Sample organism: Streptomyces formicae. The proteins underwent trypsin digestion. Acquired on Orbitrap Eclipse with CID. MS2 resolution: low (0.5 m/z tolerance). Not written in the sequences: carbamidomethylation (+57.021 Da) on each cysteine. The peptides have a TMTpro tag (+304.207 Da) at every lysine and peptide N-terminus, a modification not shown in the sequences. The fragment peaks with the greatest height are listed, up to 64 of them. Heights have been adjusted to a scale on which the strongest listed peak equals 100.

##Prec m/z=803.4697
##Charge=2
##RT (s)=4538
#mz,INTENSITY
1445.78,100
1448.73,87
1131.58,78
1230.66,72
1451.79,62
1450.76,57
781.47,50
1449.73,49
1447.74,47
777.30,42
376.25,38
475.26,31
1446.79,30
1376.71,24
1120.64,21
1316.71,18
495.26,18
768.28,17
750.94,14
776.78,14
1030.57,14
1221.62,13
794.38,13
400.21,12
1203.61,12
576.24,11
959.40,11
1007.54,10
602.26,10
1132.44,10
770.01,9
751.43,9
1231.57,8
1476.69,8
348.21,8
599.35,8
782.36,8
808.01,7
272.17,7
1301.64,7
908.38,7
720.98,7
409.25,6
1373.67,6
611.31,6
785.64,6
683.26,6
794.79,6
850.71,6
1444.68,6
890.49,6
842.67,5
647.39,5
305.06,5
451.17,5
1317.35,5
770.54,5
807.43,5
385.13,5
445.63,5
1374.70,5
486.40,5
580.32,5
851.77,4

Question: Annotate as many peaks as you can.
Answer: 272.17 y2 +PR; 385.13 y3 +L; 486.40 y4 +T; 599.35 y5 +L; 400.21 y7^2 +TV; 959.40 y8 +C; 1030.57 y9 +A; 1131.58 y10 +T; 1230.66 y11 +V; 376.25 b1 +A; 475.26 b2 +V; 576.24 b3 +T; 647.39 b4 +A; 807.43 b5 +C; 908.38 b6 +T; 1007.54 b7 +V; 1120.64 b8 +L; 1221.62 b9 +T; 890.49 b6-H2O; 1203.61 b9-H2O; 1316.71 b10-H2O; 348.21 a1; 794.38 precursor-H2O^2; 1132.44 y10 M+1; 1231.57 y11 M+1

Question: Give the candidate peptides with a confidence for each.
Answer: AVTACTVLTLPR
Est. probability: 99%

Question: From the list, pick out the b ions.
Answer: b1, b2, b3, b4, b5, b6, b7, b8 and b9.

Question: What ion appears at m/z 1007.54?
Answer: The ion b7 gives the peak at m/z 1007.54; it corresponds to the first 7 residues (AVTACTV), charge 1+.